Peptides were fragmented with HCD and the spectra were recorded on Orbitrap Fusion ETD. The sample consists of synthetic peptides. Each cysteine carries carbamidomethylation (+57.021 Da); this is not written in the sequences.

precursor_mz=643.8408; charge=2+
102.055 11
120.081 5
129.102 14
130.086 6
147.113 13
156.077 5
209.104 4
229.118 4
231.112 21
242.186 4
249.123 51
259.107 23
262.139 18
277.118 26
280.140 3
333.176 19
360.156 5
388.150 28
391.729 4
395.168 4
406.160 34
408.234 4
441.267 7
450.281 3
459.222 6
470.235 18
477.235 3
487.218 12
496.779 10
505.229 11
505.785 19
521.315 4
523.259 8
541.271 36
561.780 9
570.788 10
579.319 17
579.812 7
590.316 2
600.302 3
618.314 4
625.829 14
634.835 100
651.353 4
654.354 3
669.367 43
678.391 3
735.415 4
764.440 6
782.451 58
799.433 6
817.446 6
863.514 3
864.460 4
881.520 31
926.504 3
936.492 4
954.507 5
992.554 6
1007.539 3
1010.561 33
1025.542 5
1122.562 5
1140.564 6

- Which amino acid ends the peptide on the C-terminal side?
  Lysine, K.

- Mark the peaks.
  precursor-H2O++ = 634.835; y7+ = 782.451; a2+ = 249.123; y6+ = 669.367; y5+ = 541.271; b3+ = 406.160; y9+ = 1010.561; y8+ = 881.520; b3-H2O+ = 388.150; b2+ = 277.118; b2-H2O+ = 259.107; y9++ = 505.785; y3+ = 333.176; y4+ = 470.235; y2+ = 262.139; y10++ = 579.319; y1-H2O+ = 129.102; y1+ = 147.113; b4-H2O+ = 487.218; b4+ = 505.229; a1+ = 102.055; b10++ = 570.788; y9-H2O++ = 496.779; b10-H2O++ = 561.780; y5-H2O+ = 523.259; y8++ = 441.267; y10++ isotope = 579.812; y9-H2O+ = 992.554; b10+ = 1140.564; b7+ = 817.446; b7-H2O+ = 799.433; y7-H2O+ = 764.440; y1-NH3+ = 130.086; b8+ = 954.507; b10-H2O+ = 1122.562; b9+ = 1025.542; immonium F = 120.081; int(AH) = 209.104; y6-H2O+ = 651.353; int(EV) = 229.118; int(LK) = 242.186; int(AHAD) = 395.168; b8-H2O+ = 936.492; int(KAHA) = 408.234; y7++ = 391.729; b5+ = 618.314; y8-H2O+ = 863.514; b5-H2O+ = 600.302; int(AHA) = 280.140; int(LKAH) = 450.281; b9-H2O+ = 1007.539; a4+ = 477.235; a8+ = 926.504; a5+ = 590.316

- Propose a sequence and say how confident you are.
  EFEVLKAHADK (0.99)

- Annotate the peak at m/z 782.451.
  The ion observed at m/z 782.451 is y7+. It represents the last 7 residues (LKAHADK), charge 1+.

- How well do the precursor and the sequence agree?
  Theoretical m/z = 643.8406, thus error = +0.3 ppm.

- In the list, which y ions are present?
  y1, y2, y3, y4, y5, y6, y7, y8, y9 and y10.